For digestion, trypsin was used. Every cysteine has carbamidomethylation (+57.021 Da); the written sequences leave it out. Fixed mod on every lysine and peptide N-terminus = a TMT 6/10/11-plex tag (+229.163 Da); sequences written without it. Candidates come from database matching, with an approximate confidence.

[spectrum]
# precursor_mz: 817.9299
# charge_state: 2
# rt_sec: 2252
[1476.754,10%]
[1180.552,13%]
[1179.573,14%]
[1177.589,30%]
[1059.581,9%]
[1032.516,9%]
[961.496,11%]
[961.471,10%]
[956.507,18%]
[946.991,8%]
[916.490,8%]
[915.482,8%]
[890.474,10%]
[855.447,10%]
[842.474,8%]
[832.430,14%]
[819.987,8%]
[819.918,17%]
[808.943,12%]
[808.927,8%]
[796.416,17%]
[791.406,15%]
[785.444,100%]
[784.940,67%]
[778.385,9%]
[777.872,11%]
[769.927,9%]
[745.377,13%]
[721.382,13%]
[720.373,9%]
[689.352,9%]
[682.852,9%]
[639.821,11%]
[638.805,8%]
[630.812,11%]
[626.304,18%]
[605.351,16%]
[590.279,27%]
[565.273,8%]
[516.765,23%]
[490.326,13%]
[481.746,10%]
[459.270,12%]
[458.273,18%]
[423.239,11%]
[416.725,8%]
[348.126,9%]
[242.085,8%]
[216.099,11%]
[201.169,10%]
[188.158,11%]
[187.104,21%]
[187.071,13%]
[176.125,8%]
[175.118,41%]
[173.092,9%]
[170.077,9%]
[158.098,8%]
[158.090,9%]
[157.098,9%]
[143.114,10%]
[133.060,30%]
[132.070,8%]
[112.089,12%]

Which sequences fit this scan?
FLDDAVTADSVPR, near certain

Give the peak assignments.
y1-NH3 158.09 | y1 175.12 | y4 458.27 | b2 490.33 | b3 605.35 | b4 720.37 | y7 745.38 | b5 791.41 | prec-H2O++ 808.93 | b6 890.47 | y9 915.48 | y9 13C 916.49 | b9 1177.59

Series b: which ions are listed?
b2, b3, b4, b5, b6 and b9.

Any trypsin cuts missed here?
The peptide contains none.

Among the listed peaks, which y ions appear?
y1, y4, y7 and y9.

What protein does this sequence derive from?
PH domain-containing protein (HaLaN_28800, A0A6A0AB11, Haematococcus lacustris), residues 56 to 68.